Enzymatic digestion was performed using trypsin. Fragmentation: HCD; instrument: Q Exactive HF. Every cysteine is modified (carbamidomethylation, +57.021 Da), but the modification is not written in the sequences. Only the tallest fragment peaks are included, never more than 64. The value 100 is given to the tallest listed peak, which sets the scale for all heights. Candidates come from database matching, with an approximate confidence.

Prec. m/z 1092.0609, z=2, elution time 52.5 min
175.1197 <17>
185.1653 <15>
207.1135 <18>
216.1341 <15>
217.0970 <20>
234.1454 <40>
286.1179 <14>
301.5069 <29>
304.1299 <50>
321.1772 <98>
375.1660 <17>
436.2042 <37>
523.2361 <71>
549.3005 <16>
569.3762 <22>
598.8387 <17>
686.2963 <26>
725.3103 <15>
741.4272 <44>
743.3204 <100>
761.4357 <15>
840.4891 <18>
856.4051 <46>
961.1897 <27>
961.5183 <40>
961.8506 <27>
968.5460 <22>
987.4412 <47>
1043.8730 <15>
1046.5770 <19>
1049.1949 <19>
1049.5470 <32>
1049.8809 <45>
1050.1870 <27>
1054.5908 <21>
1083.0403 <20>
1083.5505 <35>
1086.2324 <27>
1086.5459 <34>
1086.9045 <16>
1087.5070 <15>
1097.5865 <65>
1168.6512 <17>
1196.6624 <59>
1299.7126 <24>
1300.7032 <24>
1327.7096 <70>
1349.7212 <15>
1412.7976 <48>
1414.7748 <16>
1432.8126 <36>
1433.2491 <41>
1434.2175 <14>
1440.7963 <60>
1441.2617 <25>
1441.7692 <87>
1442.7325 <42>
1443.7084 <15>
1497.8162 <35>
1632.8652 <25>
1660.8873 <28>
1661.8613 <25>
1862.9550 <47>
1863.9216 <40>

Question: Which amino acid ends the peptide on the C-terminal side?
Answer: Lysine [K].

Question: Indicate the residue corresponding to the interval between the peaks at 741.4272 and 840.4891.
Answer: Delta = 99.0619; match: valine (V) (residue mass 99.0684).

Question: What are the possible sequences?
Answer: LVSLRGDVQEVMLGYSDSSK - 0.99

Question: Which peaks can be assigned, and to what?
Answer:
- y7, 743.3204
- y3, 321.1772
- y5, 523.2361
- b12, 1327.7096
- b10, 1097.5865
- b13, 1440.7963
- b11, 1196.6624
- a13, 1412.7976
- y9, 987.4412
- b17, 1862.9550
- y8, 856.4051
- b7, 741.4272
- y2, 234.1454
- y4, 436.2042
- prec-NH3^2, 1083.5505
- b14, 1497.8162
- b15, 1660.8873
- y6, 686.2963
- a12, 1299.7126
- b9, 968.5460
- b5, 569.3762
- prec-H2O^2, 1083.0403
- b8, 840.4891
- b11^2, 598.8387
- b10^2, 549.3005
- a2, 185.1653
- y7-H2O, 725.3103
- y2-H2O, 216.1341

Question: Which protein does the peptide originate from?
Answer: Phosphoenolpyruvate carboxylase (ppc, A0ABY6I6E5), residues 548 to 567.

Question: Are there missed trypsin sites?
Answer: Yes, 1; the enzyme did not cut after R5.